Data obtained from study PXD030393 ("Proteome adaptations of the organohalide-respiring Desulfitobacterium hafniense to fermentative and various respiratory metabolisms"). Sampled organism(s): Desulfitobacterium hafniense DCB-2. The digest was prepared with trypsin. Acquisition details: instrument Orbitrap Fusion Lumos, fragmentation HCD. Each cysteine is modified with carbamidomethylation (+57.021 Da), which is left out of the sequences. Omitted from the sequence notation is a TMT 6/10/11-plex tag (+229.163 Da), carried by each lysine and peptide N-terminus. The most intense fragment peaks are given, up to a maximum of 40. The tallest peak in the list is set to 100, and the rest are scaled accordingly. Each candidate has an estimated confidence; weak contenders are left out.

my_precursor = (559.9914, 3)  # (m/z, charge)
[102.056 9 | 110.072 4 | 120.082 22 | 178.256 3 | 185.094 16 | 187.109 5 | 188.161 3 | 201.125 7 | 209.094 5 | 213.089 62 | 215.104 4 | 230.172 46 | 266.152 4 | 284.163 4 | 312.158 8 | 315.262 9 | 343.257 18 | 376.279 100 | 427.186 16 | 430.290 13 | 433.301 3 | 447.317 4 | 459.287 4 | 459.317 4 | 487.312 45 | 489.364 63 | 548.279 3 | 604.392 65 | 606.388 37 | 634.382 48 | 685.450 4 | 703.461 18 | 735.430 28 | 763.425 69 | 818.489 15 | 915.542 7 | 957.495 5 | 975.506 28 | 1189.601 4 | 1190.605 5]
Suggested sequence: LSGFEPDVDIK
ID confidence: 99%
Formula: C71[13C]8H126N14[15N]2O23 | Calculated mass: 1676.9391 Da | Matched intensity: 95% | Cleavages seen: 10 of 10 | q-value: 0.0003 | Source protein: Polysaccharide biosynthesis protein CapD (Dhaf_4505, B8FWK8) | Species: Desulfitobacterium hafniense | Order taken from the database: none
Fragment annotation:
102.056  immonium E
120.082  immonium F
185.094  int(PD-CO)
187.109  int(DV-CO)
213.089  int(PD)
215.104  int(DV)
230.172  intact tag
312.158  int(PDV)
315.262  a1
343.257  b1
376.279  y1
427.186  int(PDVD)
430.290  b2
459.317  a3
487.312  b3
489.364  y2
604.392  y3
606.388  a4
634.382  b4
685.450  y4-H2O
703.461  y4
735.430  a5
763.425  b5
818.489  y5
915.542  y6
957.495  b7-H2O
975.506  b7
1189.601  b9
1190.605  b9 13C